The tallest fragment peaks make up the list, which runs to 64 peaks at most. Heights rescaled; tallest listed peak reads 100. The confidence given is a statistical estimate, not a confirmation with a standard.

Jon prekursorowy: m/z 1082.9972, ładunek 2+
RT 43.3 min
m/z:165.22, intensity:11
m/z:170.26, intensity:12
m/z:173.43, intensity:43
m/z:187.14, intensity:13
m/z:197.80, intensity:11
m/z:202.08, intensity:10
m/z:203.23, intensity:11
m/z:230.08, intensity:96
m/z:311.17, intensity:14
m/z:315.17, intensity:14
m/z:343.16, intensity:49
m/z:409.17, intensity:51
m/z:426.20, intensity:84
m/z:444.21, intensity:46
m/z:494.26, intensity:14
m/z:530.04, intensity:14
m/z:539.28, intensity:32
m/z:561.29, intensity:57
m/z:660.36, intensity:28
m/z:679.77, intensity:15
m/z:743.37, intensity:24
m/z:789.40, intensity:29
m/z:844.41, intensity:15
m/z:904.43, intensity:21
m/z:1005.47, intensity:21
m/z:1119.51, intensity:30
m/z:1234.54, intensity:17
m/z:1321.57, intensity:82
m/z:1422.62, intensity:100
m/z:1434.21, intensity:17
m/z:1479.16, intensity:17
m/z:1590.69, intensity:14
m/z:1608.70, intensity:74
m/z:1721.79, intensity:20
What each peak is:
561.29 y5
660.36 y6 +V
789.40 y7 +E
904.43 y8 +D
1005.47 y9 +T
1119.51 y10 +N
1234.54 y11 +D
1321.57 y12 +S
1422.62 y13 +T
1608.70 y14 +W
1721.79 y15 +L
230.08 b2 +DN
343.16 b3 +L
444.21 b4 +T
743.37 b6 +LW
844.41 b7 +T
1590.69 y14-H2O
426.20 b4-H2O
539.28 b5-H2O
315.17 a3
Peptide: DNLTLWTSDNTDEVGDEIK - 99%
Modifications: none
Calculated mass: 2163.9808 Da
Error: -0.4 ppm
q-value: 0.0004
Organism: Beta vulgaris

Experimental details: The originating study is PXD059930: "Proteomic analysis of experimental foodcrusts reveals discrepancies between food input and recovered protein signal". Salmon, beef fat and beetroot were mixed in 20% steps (21 mixtures), cooked repeatedly in ceramic vessels and the charred foodcrust was sampled after the 1st, 5th and 9th cooking and after 52 days of burial. Proteomics tested how well the recovered proteins reflect the food input. This deposit holds a few food reference runs and a foodcrust run. The protein sample was treated with trypsin for digestion. Data were collected with HCD fragmentation on Orbitrap Fusion.